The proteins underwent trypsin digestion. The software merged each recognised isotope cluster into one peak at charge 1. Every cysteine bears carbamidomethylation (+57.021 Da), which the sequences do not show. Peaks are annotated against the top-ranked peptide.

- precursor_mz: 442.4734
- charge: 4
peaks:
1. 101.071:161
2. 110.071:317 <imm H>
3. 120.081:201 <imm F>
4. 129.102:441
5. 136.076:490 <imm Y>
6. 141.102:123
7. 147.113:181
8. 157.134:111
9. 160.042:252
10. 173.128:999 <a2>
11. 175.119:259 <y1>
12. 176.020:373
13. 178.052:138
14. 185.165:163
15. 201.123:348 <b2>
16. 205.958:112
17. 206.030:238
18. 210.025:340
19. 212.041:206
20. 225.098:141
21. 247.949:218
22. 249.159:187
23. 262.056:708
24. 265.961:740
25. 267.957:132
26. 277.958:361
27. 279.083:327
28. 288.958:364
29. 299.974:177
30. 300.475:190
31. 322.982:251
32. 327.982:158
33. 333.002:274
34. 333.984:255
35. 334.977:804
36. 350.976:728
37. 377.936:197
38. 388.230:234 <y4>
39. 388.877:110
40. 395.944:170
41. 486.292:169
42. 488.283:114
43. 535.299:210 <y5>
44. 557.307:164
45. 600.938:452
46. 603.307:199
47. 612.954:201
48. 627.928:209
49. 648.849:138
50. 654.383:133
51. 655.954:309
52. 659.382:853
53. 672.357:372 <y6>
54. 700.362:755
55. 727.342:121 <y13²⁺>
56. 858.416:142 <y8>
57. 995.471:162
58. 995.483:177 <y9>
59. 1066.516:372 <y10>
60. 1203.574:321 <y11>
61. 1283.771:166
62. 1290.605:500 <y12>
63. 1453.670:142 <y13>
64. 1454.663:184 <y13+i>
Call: TVIYSHAHADHFGGVR (almost certain)
Theoretical neutral mass: 1765.8649 Da
Precursor error: -0.2 ppm
Explained intensity: 29%
Bond coverage: 11 of 15
Precursor neutral mass: 1765.864 Da
Order not shown by the fragments: T1-V2, A9-D10, G13-V15